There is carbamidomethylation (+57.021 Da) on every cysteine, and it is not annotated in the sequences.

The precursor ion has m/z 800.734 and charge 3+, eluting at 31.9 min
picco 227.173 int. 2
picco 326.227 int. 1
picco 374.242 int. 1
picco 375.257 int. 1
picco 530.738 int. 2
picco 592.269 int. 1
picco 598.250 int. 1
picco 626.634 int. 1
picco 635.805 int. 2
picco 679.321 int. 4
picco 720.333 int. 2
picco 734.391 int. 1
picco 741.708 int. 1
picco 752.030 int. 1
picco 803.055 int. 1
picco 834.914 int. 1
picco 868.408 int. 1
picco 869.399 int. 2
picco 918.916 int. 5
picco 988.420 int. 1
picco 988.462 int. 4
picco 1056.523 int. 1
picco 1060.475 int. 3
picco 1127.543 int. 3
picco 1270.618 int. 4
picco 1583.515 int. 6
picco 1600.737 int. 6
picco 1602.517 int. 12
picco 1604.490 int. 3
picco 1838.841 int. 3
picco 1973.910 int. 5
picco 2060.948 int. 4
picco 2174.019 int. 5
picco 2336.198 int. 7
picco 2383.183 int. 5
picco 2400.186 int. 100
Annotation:
- b(2), 227.173
- y(4), 374.242
- b(13)++, 720.333
- y(7), 734.391
- y(16)++, 868.408
- y(17)++, 918.916
- b(21)++, 1127.543
- y(18), 1973.910
- y(19), 2060.948
- y(20), 2174.019
- prec, 2400.186
Assignment: ILLSHTDGNFM(ox)GHVQQTMGAVK
How sure: 90%
Intensity explained: 63%
Stretches of unproven order: D7-H13, V14-Q15, Q16-M18, G19-V21

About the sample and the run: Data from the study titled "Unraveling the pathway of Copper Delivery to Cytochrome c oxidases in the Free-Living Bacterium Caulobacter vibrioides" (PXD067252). Organism of origin: Caulobacter vibrioides NA1000. The sample: strain: NA1000; material: whole cells. Digested with trypsin. Instrument of acquisition: timsTOF Pro.